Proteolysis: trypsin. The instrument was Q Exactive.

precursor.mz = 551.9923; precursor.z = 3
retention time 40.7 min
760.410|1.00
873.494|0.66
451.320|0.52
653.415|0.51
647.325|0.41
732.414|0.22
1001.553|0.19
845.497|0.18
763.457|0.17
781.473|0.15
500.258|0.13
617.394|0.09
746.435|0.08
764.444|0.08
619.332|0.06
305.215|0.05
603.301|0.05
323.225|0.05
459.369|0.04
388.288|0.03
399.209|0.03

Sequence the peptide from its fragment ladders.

The precursor ion at m/z 551.9923 carries charge 3+, so its neutral mass is 1652.955 Da.

The y series is read from the C-terminus and starts from water plus a proton (19.018):
y1 451.320: +432.302 = K(+304.21)
y3 653.415: +202.095 = a gap that may be A + M, or T + T (this step gives no order)
y4 781.473: +128.058 = Q
Going from the last y ion to the whole peptide (MH+): 872.49 = an open gap

b series | from N-terminus | start H+ (1.007):
b? 399.209: +398.202 = an open gap
b? 500.258: +101.049 = T
b? 647.325: +147.067 = F
b? 760.410: +113.085 = L/I
b? 873.494: +113.084 = L/I
b? 1001.553: +128.059 = Q
The gap from the last b ion to the whole peptide (MH+, less water) is 634.40, which corresponds to an open gap

Putting the steps together: {398.202}TFLLQ{202.095}K[TMTpro]. This is not a full sequence. I and L are not distinguished.

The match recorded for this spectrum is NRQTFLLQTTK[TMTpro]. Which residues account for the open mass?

398.202 = NRQ (calculated 398.203)
202.095 = TT (calculated 202.095)
Its calculated mass is 1652.953 Da, and the precursor gives 1652.955.

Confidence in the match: 99%
Ions assigned:
mz,ion
305.215,cleaved tag
399.209,b3
451.320,y1
500.258,b4
619.332,a5
647.325,b5
653.415,y3
732.414,a6
760.410,b6
763.457,y4-H2O
764.444,y4-NH3
781.473,y4
845.497,a7
873.494,b7
1001.553,b8